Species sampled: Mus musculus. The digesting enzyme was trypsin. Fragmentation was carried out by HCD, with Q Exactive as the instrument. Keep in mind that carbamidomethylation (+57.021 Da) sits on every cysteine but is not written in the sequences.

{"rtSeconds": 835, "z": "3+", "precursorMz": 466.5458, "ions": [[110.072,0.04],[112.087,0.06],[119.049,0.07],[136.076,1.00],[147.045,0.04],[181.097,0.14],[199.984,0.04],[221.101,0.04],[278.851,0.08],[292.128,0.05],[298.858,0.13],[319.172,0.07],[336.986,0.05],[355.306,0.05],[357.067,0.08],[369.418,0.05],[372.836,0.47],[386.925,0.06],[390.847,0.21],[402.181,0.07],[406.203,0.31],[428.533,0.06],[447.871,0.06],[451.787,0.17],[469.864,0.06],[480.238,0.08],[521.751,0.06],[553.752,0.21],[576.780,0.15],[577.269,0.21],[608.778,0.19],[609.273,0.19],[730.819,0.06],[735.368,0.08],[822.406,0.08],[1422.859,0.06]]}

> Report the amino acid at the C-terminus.
The residue is arginine (R).

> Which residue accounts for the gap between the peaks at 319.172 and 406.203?
The separation is 87.031, consistent with serine (S) at residue mass 87.032.

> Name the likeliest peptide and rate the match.
1. YQM(+15.99)HSSK(+114.04)SSGR - 0.99

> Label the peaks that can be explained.
H immonium at 110.072, R-NH3 immonium at 112.087, Y immonium at 136.076, b2 at 292.128, y3 at 319.172, y4 at 406.203, y8²⁺ at 480.238, y9-CH4SO²⁺ at 521.751, y9²⁺ at 553.752, y10-H2O²⁺ at 608.778, y10-NH3²⁺ at 609.273, y6 at 735.368, y7 at 822.406

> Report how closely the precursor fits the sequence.
Error in ppm: +0.1 (calculated m/z 466.5457).

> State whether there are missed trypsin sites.
Missed sites: 0.